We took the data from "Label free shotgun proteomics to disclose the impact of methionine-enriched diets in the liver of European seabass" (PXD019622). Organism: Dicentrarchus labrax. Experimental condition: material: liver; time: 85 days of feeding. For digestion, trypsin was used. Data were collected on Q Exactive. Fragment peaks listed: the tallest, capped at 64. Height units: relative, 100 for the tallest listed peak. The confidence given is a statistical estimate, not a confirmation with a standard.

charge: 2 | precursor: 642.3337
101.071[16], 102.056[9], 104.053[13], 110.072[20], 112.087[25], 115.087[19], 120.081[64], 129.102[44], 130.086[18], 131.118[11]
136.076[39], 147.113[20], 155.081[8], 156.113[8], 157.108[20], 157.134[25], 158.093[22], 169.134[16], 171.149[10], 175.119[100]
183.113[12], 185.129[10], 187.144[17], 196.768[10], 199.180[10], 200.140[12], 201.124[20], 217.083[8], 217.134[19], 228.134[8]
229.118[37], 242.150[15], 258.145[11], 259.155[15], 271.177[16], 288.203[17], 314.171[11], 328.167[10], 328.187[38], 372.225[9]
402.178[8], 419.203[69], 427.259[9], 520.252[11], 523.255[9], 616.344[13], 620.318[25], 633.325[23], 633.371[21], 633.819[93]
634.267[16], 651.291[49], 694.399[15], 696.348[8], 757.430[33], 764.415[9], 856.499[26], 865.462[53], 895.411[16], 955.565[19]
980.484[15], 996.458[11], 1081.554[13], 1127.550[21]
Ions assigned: 175.119 (y1 +R) | 288.203 (y2 +L) | 633.371 (y5 +PFT) | 764.415 (y6 +M) | 865.462 (y7 +T) | 980.484 (y8 +D) | 1127.550 (y9 +F) | 419.203 (b3 +RFD) | 520.252 (b4 +T) | 651.291 (b5 +M) | 895.411 (b7 +PF) | 996.458 (b8 +T) | 157.108 (y1-H2O) | 158.093 (y1-NH3) | 271.177 (y2-NH3) | 372.225 (y3-NH3) | 616.344 (y5-NH3) | 402.178 (b3-NH3) | 634.267 (b5-NH3) | 633.325 (parent-H2O++) | 633.819 (parent-NH3++) | 217.083 (int. DT) | 104.053 (imm M) | 112.087 (imm R-NH3) | 120.081 (imm F)
Proposed peptide: RFDTMPFTLR 0.99
PTMs: none | Theoretical neutral mass: 1282.6492 Da | Error: +2.8 ppm | Explained intensity: 52% | Bonds covered: 8 of 9 | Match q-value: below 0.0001
Probable co-eluting peptide: IDVVVNNAGILR (2+), giving 229.118 (b2) | 328.187 (b3) | 757.430 (y7) | 856.499 (y8) | 955.565 (y9)